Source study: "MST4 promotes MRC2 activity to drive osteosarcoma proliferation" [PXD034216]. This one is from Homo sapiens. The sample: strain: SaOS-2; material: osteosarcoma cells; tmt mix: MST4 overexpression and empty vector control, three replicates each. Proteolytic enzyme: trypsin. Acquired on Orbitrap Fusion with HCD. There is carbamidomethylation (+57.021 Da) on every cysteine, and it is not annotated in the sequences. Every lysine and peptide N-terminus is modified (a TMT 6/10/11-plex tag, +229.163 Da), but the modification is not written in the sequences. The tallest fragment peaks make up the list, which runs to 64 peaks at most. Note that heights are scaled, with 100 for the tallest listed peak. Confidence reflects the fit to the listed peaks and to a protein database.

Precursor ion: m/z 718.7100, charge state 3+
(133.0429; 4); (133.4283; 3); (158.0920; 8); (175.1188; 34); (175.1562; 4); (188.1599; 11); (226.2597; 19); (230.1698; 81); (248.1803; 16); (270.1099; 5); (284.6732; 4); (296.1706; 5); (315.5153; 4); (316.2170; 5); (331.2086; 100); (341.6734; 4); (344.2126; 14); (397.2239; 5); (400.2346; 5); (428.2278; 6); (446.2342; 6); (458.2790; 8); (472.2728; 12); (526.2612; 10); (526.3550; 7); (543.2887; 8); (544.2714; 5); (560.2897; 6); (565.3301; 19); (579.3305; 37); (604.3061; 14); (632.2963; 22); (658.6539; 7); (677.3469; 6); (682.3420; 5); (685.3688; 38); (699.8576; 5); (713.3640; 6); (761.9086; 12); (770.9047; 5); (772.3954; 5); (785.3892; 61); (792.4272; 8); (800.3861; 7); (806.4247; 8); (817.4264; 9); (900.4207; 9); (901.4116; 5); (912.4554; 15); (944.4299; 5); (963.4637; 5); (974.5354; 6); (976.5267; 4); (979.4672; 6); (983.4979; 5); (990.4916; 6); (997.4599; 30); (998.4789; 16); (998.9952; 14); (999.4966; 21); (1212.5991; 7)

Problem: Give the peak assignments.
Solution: 175.1188 -> y1 | 331.2086 -> y3 | 446.2342 -> y4 | 543.2887 -> y5 | 785.3892 -> y9 | 900.4207 -> y10 | 997.4599 -> y11 | 761.9086 -> y14^2+ | 344.2126 -> b1 | 472.2728 -> b2 | 632.2963 -> b3 | 800.3861 -> b5 | 579.3305 -> b6^2+ | 685.3688 -> b8^2+ | 770.9047 -> b11^2+ | 806.4247 -> b12^2+ | 912.4554 -> b14^2+ | 990.4916 -> b16^2+ | 158.0920 -> y1-NH3 | 428.2278 -> y4-H2O | 526.2612 -> y5-NH3 | 979.4672 -> y11-H2O | 316.2170 -> a1 | 604.3061 -> a3 | 772.3954 -> a5 | 270.1099 -> int(PDG) | 526.3550 -> int(PAK) | 133.0429 -> imm. C(cam) | 230.1698 -> cleaved tag

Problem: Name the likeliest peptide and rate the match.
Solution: {"NQCPAKPDGGGAPN[Deamidated]GVR": "99%"}

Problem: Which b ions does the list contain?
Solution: b1, b2, b3, b5, b6, b8, b11, b12, b14 and b16.

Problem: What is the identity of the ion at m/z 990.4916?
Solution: Identity of m/z 990.4916: b16^2+ - the first 16 residues (NQCPAKPDGGGAPNGV), charge 2+.